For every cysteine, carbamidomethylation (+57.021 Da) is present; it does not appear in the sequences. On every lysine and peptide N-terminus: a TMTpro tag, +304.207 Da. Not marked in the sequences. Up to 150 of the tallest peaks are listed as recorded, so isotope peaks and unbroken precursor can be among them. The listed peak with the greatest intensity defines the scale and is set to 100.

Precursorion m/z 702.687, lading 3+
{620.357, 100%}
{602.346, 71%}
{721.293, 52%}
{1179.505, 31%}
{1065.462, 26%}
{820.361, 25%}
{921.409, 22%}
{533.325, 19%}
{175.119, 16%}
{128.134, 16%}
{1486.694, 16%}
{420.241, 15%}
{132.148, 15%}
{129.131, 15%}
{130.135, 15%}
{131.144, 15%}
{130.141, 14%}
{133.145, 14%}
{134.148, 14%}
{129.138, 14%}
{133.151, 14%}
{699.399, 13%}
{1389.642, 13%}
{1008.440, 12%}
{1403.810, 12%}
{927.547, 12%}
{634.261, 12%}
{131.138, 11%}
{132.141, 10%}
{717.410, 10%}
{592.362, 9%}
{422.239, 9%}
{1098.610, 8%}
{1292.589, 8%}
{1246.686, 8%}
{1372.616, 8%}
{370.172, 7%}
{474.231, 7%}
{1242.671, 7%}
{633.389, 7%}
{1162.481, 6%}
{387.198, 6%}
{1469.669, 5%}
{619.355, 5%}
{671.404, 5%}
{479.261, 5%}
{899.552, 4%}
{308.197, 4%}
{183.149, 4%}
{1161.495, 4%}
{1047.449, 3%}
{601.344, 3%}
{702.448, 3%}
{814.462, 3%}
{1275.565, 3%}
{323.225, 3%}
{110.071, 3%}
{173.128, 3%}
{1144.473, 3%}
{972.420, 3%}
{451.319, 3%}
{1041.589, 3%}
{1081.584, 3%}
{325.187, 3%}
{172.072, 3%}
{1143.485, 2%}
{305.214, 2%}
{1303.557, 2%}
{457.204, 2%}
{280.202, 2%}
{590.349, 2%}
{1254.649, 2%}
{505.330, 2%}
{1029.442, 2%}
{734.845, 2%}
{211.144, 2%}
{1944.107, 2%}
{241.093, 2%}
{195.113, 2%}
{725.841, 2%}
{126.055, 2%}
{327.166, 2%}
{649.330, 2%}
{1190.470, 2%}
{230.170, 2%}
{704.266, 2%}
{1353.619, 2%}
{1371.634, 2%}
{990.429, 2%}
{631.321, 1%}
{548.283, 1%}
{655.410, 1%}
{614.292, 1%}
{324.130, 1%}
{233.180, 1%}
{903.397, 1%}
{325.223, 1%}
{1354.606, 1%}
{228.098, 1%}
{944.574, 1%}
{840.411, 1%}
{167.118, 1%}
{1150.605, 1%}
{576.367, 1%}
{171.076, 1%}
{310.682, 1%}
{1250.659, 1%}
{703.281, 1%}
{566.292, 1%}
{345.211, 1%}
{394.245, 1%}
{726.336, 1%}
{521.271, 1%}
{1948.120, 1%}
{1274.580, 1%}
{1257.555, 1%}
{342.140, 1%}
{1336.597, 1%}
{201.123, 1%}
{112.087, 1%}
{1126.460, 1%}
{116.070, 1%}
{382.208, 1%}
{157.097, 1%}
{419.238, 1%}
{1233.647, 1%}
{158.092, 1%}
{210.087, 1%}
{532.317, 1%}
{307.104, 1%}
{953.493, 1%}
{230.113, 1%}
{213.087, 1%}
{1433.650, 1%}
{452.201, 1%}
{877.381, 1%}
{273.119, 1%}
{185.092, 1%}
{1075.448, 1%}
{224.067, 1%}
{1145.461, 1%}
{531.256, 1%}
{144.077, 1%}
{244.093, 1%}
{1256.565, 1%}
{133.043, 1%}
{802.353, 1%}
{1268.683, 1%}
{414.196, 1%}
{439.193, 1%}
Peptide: DLSPPLNGSTVSCSPDR
Chance of being right: 99%
Could also be: none found
Molecular formula: C81[13C]7H145N23[15N]2O32S | Theoretical neutral mass: 2105.0384 Da | Matched intensity: 85% | Backbone bonds with an ion: 15 of 16 | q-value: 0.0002 | Observed mass: 2105.039 Da | Residues whose order the peaks leave open: P15-D16
Fragment annotation: R-NH3 immonium = 112.087; reporter ion = 128.134; reporter ion = 129.131; reporter ion = 129.138; reporter ion = 130.135; reporter ion = 130.141; reporter ion = 131.138; reporter ion = 131.144; reporter ion = 132.141; reporter ion = 132.148; C(cam) immonium = 133.043; reporter ion = 133.145; reporter ion = 133.151; reporter ion = 134.148; internal-NG-CO = 144.077; internal-SP-CO = 157.097; y1-NH3 = 158.092; internal-PP-CO = 167.118; internal-NG = 172.072; internal-LS-CO = 173.128; y1 = 175.119; internal-PL-CO = 183.149; internal-SP = 185.092; internal-PP = 195.113; internal-LS = 201.123; internal-PL = 211.144; internal-PD = 213.087; y2-NH3 = 273.119; whole tag = 305.214; internal-PPL = 308.197; internal-PLN = 325.187; y3-NH3 = 370.172; internal-PLNG = 382.208; y3 = 387.198; b1 = 420.241; internal-PPLN = 422.239; y8-H2O++ = 452.201; y4-NH3 = 457.204; y4 = 474.231; internal-PPLNG = 479.261; a2 = 505.330; b2 = 533.325; internal-PPLNGS = 566.292; a3 = 592.362; b3-H2O = 602.346; b3 = 620.357; y5 = 634.261; b4-H2O = 699.399; b4 = 717.410; y6 = 721.293; y14-H2O++ = 734.845; y7-H2O = 802.353; b5 = 814.462; y7 = 820.361; a6 = 899.552; y8-H2O = 903.397; y8 = 921.409; b6 = 927.547; y9-H2O = 990.429; y9 = 1008.440; b7 = 1041.589; y10-H2O = 1047.449; y10 = 1065.462; b8-NH3 = 1081.584; b8 = 1098.610; y11-H2O = 1161.495; y11-NH3 = 1162.481; y11 = 1179.505; b10-H2O = 1268.683; y12-H2O = 1274.580; y12-NH3 = 1275.565; y12 = 1292.589; y13-H2O = 1371.634; y13-NH3 = 1372.616; y13 = 1389.642; y14-NH3 = 1469.669; y14 = 1486.694

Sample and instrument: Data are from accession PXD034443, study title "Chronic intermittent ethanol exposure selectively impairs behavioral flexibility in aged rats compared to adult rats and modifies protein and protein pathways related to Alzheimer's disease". This sample is of Rattus norvegicus origin. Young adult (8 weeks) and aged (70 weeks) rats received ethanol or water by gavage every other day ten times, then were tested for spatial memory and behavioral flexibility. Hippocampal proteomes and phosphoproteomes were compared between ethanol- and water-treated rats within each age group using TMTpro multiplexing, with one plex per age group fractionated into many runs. Recorded for this sample: material: hippocampus; time: aged (70 weeks old at start); tmt mix: ethanol gavage and water gavage rats; fraction: 20. Digestion of the proteins employed trypsin. For these measurements the instrument was Q Exactive HF.